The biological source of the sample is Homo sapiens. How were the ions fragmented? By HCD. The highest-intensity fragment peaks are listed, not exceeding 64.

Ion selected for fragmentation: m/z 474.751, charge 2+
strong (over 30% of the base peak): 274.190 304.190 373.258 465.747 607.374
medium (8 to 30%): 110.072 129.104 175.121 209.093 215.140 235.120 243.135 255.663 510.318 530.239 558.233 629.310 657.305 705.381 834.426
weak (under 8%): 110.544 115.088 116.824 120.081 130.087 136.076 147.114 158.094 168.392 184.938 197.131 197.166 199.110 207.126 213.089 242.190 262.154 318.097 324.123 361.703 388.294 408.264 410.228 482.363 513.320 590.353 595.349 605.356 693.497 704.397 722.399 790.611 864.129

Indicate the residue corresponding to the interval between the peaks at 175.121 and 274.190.
Peak-to-peak difference 99.069; matches valine (V), residue mass 99.068.

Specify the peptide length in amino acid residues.
The peptide has 8 residues.

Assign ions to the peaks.
175.121: y1; 274.190: y2; 373.258: y3; 510.318: y4; 255.663: y4++; 607.374: y5; 304.190: y5++; 722.399: y6; 361.703: y6++; 410.228: y7++; 158.094: y1-NH3; 209.093: b2-H2O; 324.123: b3-H2O; 558.233: b5-H2O; 657.305: b6-H2O; 199.110: a2; 465.747: precursor-H2O++; 207.126: internal PH-CO; 213.089: internal PD; 235.120: internal PH; 110.072: imm(H)

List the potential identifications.
EPDPHVVR
Chance of being right: 0.99

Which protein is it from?
Heterogeneous nuclear ribonucleoprotein U-like protein 1 (HNRNPUL1, Q9BUJ2), residues 276 to 283.

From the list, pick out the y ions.
y1, y2, y3, y4, y5, y6 and y7.

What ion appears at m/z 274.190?
m/z 274.190: y2, the last 2 residues (VR), charge 1+.